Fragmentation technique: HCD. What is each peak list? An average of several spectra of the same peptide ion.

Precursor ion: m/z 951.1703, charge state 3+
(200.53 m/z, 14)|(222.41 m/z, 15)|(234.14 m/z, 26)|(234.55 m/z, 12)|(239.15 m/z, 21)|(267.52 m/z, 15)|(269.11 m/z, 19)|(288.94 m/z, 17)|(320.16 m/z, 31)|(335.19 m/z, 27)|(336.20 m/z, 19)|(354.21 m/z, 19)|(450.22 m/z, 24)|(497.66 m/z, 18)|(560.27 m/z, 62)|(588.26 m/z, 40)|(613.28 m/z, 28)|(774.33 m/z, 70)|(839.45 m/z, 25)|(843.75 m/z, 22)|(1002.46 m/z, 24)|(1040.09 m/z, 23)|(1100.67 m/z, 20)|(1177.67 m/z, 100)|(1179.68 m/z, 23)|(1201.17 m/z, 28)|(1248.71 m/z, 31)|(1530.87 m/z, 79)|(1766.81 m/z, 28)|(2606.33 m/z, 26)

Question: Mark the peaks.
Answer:
| m/z | ion |
|---|---|
| 234.14 | y2 |
| 335.19 | y3 |
| 450.22 | y4 |
| 613.28 | y5 |
| 839.45 | y7 |
| 1177.67 | y10 |
| 1248.71 | y11 |
| 1530.87 | y14 |
| 1201.17 | y20 2+ |
| 320.16 | b3 |
| 588.26 | b5 |
| 774.33 | b6 |
| 560.27 | a5 |
| 269.11 | MH internal |
| 354.21 | QKP internal |

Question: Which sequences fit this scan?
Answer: {"VGYMHWYQQKPGKAPKLLIYDTSK": "99%"}

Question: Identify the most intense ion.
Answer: Assignment for m/z 1177.67: y10, i.e. the last 10 residues (PKLLIYDTSK), charge 1+.

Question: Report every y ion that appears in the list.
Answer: y2, y3, y4, y5, y7, y10, y11, y14 and y20.